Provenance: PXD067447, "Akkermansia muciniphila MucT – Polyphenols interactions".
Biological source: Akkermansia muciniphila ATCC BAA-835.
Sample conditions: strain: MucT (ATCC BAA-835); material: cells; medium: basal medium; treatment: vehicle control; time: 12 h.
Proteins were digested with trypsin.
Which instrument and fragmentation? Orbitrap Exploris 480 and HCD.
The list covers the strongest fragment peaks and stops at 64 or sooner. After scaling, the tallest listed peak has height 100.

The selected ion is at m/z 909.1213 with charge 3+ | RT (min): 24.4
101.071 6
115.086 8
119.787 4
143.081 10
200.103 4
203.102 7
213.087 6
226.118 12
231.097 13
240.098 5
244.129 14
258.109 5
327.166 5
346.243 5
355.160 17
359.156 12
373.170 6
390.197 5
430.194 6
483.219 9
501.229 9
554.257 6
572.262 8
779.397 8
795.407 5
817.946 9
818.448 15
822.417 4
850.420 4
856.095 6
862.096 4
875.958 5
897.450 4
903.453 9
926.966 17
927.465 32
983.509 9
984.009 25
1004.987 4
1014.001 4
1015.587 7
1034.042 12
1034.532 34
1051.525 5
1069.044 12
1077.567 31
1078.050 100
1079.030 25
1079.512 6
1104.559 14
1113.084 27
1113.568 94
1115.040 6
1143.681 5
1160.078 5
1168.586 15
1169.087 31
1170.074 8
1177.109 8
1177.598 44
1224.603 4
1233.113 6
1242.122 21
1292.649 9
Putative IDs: {"AATEQASTICDYAQEKGEVIRDKAK": 0.99}
Formula: C114H189N33O42S; Calculated mass: 2724.3389 Da; Precursor mass error: +1.2 ppm; Matched intensity: 44%; Cleavages seen: 12 of 24; Protein match: DUF883 domain-containing protein (Amuc_0162, B2ULW2); Position in protein: 49-73; Observed mass: 2724.342 Da; Order not shown by the fragments: C10-D11, Y12-E15, G17-D22, K23-K25
Explained peaks:
101.071 6 Q immonium
115.086 8 a2
119.787 4 n/a
143.081 10 b2
200.103 4 n/a
203.102 7 n/a
213.087 6 n/a
226.118 12 b3-18
231.097 13 n/a
240.098 5 n/a
244.129 14 b3
258.109 5 n/a
327.166 5 n/a
346.243 5 y3
355.160 17 b4-18
359.156 12 int TEQ
373.170 6 b4
390.197 5 n/a
430.194 6 int ATEQ
483.219 9 b5-18
501.229 9 b5
554.257 6 b6-18
572.262 8 b6
779.397 8 n/a
795.407 5 n/a
817.946 9 y14(2+)
818.448 15 y14(2+)+i
822.417 4 n/a
850.420 4 n/a
856.095 6 n/a
862.096 4 n/a
875.958 5 n/a
897.450 4 n/a
903.453 9 p-17(3+)
926.966 17 y16(2+)
927.465 32 y16(2+)+i
983.509 9 y17(2+)
984.009 25 n/a
1004.987 4 n/a
1014.001 4 n/a
1015.587 7 y9
1034.042 12 y18(2+)
1034.532 34 n/a
1051.525 5 n/a
1069.044 12 y19-17(2+)
1077.567 31 y19(2+)
1078.050 100 n/a
1079.030 25 n/a
1079.512 6 n/a
1104.559 14 y20-17(2+)
1113.084 27 y20(2+)
1113.568 94 n/a
1115.040 6 n/a
1143.681 5 y10
1160.078 5 n/a
1168.586 15 y21-17(2+)
1169.087 31 y21-17(2+)+i
1170.074 8 n/a
1177.109 8 y21(2+)
1177.598 44 n/a
1224.603 4 n/a
1233.113 6 y22-17(2+)
1242.122 21 n/a
1292.649 9 n/a